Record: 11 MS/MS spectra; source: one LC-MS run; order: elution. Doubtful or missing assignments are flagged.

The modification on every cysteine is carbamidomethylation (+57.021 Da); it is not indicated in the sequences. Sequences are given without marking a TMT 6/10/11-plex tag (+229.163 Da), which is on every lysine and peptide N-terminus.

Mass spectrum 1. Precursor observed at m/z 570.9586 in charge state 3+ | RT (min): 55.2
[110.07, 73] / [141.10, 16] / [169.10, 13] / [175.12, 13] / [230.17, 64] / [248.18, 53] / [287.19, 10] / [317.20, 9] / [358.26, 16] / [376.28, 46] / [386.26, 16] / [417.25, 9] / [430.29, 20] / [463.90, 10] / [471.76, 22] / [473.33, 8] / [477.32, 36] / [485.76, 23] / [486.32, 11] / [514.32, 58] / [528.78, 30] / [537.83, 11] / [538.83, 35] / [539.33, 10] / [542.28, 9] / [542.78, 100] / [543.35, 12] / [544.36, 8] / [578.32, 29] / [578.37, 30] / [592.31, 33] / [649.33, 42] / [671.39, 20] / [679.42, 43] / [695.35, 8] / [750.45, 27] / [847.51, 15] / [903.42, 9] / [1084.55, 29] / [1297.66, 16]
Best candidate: SIPSGHENQDLER (favoured)
Observed mass: 1709.854 Da
Peak labels:
m/z 175.12: y1
m/z 417.25: y3
m/z 903.42: y7
m/z 317.20: b1
m/z 430.29: b2
m/z 671.39: b5
m/z 695.35: b11-18^2+
m/z 110.07: immonium H
m/z 230.17: intact tag

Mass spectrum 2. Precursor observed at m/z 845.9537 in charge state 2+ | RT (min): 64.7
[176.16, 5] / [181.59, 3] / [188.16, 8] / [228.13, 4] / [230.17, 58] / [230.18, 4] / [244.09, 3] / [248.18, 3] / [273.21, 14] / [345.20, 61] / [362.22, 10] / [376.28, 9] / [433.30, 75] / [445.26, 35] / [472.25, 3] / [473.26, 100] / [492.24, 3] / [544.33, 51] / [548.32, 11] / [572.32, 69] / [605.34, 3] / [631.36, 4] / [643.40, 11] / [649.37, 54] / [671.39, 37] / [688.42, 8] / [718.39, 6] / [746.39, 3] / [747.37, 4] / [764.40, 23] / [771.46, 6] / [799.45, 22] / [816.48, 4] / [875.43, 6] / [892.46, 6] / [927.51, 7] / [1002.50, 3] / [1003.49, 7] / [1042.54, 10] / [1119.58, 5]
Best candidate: DQVVQQN(+0.98)TDGK (secure)
Modified residues: deamidation on N7; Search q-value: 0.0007; Observed mass: 1689.893 Da
Peak labels:
m/z 376.28: y1
m/z 433.30: y2
m/z 548.32: y3
m/z 649.37: y4
m/z 764.40: y5
m/z 892.46: y6
m/z 1119.58: y8
m/z 345.20: b1
m/z 473.26: b2
m/z 572.32: b3
m/z 671.39: b4
m/z 799.45: b5
m/z 927.51: b6
m/z 1042.54: b7
m/z 631.36: y4-18
m/z 746.39: y5-18
m/z 747.37: y5-17
m/z 875.43: y6-17
m/z 1002.50: y7-18
m/z 1003.49: y7-17
m/z 445.26: a2
m/z 544.33: a3
m/z 643.40: a4
m/z 771.46: a5
m/z 228.13: internal QV
m/z 244.09: internal QN(+0.98)
m/z 230.17: intact tag

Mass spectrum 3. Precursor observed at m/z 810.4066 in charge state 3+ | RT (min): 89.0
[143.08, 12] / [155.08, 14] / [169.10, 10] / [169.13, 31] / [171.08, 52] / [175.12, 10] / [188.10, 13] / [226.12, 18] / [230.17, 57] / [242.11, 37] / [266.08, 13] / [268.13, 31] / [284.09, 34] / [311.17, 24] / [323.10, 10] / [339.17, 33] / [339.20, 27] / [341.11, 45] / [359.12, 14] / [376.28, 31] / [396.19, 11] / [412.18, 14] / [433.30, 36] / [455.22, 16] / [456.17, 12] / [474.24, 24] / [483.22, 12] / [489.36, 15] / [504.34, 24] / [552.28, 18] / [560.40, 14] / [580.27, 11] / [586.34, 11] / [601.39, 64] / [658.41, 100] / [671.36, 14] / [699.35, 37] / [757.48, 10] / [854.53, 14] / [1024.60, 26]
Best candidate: DEPQPASPSAGQ(+0.98)DCAQALK (outside chance) / DEPQPASPSAGQDCAQ(+0.98)ALK (outside chance)
Observed mass: 2428.198 Da
Peak labels for the first candidate:
m/z 376.28: y1
m/z 489.36: y2
m/z 560.40: y3
m/z 474.24: b2
m/z 699.35: b4
m/z 671.36: a4
m/z 230.17: intact tag

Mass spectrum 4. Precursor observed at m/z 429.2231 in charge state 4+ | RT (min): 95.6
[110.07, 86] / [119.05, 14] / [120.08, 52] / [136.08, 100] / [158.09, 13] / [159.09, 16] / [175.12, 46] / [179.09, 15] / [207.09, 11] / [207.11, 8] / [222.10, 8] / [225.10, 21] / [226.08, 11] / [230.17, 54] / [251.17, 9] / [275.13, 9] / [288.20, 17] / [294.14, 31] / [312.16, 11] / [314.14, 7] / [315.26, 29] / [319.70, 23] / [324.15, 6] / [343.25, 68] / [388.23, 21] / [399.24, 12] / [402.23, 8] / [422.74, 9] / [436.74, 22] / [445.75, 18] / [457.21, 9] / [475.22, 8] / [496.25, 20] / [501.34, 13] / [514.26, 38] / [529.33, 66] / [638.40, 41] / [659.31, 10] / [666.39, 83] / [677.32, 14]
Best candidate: IWHHSFYN(-17.03)ELR (favoured)
Observed mass: 1712.863 Da
Peak labels:
m/z 175.12: y1
m/z 288.20: y2
m/z 514.26: y4
m/z 677.32: y5
m/z 343.25: b1
m/z 529.33: b2
m/z 666.39: b3
m/z 402.23: b4^2+
m/z 445.75: b5^2+
m/z 158.09: y1-17
m/z 399.24: y3-18
m/z 496.25: y4-18
m/z 659.31: y5-18
m/z 436.74: b5-18^2+
m/z 315.26: a1
m/z 501.34: a2
m/z 638.40: a3
m/z 207.09: internal HS-18
m/z 225.10: internal HS
m/z 275.13: internal HH
m/z 324.15: internal WH
m/z 110.07: immonium H
m/z 120.08: immonium F
m/z 136.08: immonium Y
m/z 159.09: immonium W
m/z 230.17: intact tag

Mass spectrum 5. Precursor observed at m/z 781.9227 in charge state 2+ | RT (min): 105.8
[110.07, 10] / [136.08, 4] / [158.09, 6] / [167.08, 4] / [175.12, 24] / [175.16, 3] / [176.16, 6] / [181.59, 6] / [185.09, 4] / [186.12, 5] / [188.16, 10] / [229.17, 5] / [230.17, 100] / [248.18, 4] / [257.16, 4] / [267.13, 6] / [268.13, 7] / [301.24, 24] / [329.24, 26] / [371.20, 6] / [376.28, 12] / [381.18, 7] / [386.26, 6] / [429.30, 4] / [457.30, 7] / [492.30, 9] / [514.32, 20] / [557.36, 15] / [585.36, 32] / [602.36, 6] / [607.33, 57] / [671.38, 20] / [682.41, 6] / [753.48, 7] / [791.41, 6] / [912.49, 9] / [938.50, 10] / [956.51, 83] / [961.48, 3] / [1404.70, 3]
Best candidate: VYDPSTS(-18.01)TLNVR (favoured) / VYDPST(-18.01)STLNVR (outside chance)
The site of the modification is ambiguous.
Observed mass: 1561.831 Da
Peak labels for the first candidate:
m/z 175.12: y1
m/z 602.36: y5
m/z 671.38: y6
m/z 956.51: y9
m/z 329.24: b1
m/z 492.30: b2
m/z 607.33: b3
m/z 791.41: b5
m/z 961.48: b7
m/z 158.09: y1-17
m/z 257.16: y2-17
m/z 371.20: y3-17
m/z 938.50: y9-18
m/z 301.24: a1
m/z 167.08: internal PS-18
m/z 185.09: internal PS
m/z 136.08: immonium Y
m/z 230.17: intact tag

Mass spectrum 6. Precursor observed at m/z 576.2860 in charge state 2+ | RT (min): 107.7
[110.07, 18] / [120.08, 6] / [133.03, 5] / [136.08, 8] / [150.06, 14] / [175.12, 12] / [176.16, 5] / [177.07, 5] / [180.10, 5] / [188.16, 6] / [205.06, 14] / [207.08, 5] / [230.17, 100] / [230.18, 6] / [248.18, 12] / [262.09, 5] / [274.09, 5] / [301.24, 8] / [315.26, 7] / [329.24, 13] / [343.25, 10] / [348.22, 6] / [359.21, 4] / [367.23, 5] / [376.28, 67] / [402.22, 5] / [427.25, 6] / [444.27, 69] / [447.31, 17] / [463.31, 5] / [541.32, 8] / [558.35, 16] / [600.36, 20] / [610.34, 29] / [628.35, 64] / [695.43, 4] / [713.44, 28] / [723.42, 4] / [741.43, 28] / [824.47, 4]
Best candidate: VDPSIM(+15.99)GGM (secure)
Modified residues: oxidation on M6; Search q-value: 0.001; Observed mass: 1150.557 Da
Peak labels:
m/z 150.06: y1
m/z 207.08: y2
m/z 329.24: b1
m/z 444.27: b2
m/z 541.32: b3
m/z 628.35: b4
m/z 741.43: b5
m/z 610.34: b4-18
m/z 723.42: b5-18
m/z 824.47: b6-64
m/z 301.24: a1
m/z 600.36: a4
m/z 713.44: a5
m/z 262.09: internal M(+15.99)GG
m/z 230.17: intact tag

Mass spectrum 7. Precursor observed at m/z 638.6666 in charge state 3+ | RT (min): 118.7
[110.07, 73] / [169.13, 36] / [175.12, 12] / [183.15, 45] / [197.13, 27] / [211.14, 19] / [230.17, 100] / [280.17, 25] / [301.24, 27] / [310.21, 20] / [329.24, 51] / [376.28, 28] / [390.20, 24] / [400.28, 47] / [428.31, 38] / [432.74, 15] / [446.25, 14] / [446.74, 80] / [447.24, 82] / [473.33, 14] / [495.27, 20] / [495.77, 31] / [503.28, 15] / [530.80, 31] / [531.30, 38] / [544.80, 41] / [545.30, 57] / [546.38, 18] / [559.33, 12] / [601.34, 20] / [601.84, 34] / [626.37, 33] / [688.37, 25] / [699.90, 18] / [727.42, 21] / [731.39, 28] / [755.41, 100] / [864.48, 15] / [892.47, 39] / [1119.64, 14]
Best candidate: SELEHSVDLEEALGR picked at isotope +1 (uncertain)
Observed mass: 1912.978 Da (M+1 peak)
Peak labels:
m/z 175.12: y1
m/z 545.30: y5
m/z 446.25: b2
m/z 559.33: b3
m/z 688.37: b4
m/z 110.07: immonium H
m/z 230.17: intact tag

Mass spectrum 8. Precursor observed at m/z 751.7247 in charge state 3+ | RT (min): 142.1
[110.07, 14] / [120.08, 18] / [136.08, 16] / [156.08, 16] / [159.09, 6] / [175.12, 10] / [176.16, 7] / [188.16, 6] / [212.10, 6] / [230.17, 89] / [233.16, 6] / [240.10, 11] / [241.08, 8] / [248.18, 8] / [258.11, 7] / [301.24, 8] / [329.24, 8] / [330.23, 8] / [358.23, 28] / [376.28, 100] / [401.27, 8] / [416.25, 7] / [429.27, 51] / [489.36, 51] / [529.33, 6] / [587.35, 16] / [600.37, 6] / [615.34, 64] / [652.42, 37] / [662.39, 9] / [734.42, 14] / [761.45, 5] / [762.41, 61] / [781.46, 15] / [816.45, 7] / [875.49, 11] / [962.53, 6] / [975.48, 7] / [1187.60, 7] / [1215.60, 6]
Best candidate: QAWFID(-18.01)NEEQEYIK (uncertain) / QAWFIDNE(-18.01)EQEYIK (outside chance) / QAWFIDNEE(-18.01)QEYIK (outside chance)
The site of the modification is ambiguous.
Observed mass: 2252.152 Da
Peak labels for the first candidate:
m/z 376.28: y1
m/z 489.36: y2
m/z 652.42: y3
m/z 781.46: y4
m/z 358.23: b1
m/z 429.27: b2
m/z 615.34: b3
m/z 762.41: b4
m/z 875.49: b5
m/z 1215.60: b8
m/z 330.23: a1
m/z 401.27: a2
m/z 587.35: a3
m/z 734.42: a4
m/z 1187.60: a8
m/z 240.10: internal EQ-18
m/z 258.11: internal EQ
m/z 120.08: immonium F
m/z 136.08: immonium Y
m/z 159.09: immonium W
m/z 230.17: intact tag

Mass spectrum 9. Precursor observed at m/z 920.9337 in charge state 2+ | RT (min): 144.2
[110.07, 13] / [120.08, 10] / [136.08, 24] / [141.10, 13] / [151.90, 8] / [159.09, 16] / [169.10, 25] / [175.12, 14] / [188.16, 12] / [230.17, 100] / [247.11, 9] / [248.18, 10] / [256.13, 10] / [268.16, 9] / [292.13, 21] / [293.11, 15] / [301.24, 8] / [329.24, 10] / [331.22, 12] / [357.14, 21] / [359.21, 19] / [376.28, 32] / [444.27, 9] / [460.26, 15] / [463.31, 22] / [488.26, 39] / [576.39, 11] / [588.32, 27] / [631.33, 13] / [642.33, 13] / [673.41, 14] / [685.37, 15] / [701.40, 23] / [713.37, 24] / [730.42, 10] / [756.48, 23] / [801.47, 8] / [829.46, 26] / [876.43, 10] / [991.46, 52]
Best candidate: EEPGAYDWSPAVQY (probable)
Modified residues: only the fixed ones; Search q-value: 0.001; Observed mass: 1839.853 Da
Peak labels:
m/z 359.21: b1
m/z 488.26: b2
m/z 642.33: b4
m/z 713.37: b5
m/z 876.43: b6
m/z 991.46: b7
m/z 292.13: y2-18
m/z 293.11: y2-17
m/z 331.22: a1
m/z 460.26: a2
m/z 685.37: a5
m/z 256.13: internal SPA
m/z 268.16: internal PAV
m/z 136.08: immonium Y
m/z 159.09: immonium W
m/z 230.17: intact tag

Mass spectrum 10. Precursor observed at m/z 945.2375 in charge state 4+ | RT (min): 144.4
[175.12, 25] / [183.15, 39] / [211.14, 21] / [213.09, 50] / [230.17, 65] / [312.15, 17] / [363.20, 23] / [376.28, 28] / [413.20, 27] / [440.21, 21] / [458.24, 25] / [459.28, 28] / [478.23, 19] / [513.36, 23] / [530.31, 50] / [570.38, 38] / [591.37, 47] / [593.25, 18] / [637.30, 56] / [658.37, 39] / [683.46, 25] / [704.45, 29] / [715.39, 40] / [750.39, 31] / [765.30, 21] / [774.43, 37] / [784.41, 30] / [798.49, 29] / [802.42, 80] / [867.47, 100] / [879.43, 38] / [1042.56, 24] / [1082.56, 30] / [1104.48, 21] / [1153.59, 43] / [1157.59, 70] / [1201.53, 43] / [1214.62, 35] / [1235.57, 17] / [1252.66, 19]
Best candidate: TAGAQGSPLSDPDVQITGNNIM(+15.99)LVASQPALQGPER (favoured) / TAGAQGSPLSDP(+15.99)DVQITGNNIMLVASQPALQGPER (outside chance)
The site of the modification is ambiguous.
Observed mass: 3776.921 Da
Peak labels for the first candidate:
m/z 175.12: y1
m/z 458.24: y4
m/z 867.47: y8
m/z 1082.56: y10
m/z 1153.59: y11
m/z 1252.66: y12
m/z 459.28: b3
m/z 530.31: b4
m/z 658.37: b5
m/z 715.39: b6
m/z 802.42: b7
m/z 1214.62: b11
m/z 784.41: b7-18
m/z 774.43: a7
m/z 312.15: internal PDV
m/z 413.20: internal PLSD
m/z 440.21: internal PDVQ
m/z 230.17: intact tag

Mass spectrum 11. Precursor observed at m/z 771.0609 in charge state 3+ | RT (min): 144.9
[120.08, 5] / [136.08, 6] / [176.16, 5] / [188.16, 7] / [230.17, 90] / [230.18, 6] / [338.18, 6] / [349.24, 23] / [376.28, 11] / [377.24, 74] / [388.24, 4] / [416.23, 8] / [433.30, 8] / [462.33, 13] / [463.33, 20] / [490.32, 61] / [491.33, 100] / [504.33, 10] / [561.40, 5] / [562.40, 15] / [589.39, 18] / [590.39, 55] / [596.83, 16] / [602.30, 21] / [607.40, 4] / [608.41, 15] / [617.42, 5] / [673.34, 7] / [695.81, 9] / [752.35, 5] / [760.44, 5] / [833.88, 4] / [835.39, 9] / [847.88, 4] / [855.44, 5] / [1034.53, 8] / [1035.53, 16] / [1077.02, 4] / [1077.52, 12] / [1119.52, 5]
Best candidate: not identified
Observed mass: 2310.161 Da

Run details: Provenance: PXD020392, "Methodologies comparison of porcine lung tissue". The biological material was derived from Sus scrofa domesticus. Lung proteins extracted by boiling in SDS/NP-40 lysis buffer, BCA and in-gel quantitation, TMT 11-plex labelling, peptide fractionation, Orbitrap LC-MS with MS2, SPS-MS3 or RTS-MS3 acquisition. Recorded for this sample: material: lung tissue; tmt mix: control and hydrogen sulfide inhalation lung samples; fraction: fraction 4. The proteins underwent trypsin digestion. Tandem mass spectra were obtained on Orbitrap Fusion Lumos by means of HCD fragmentation.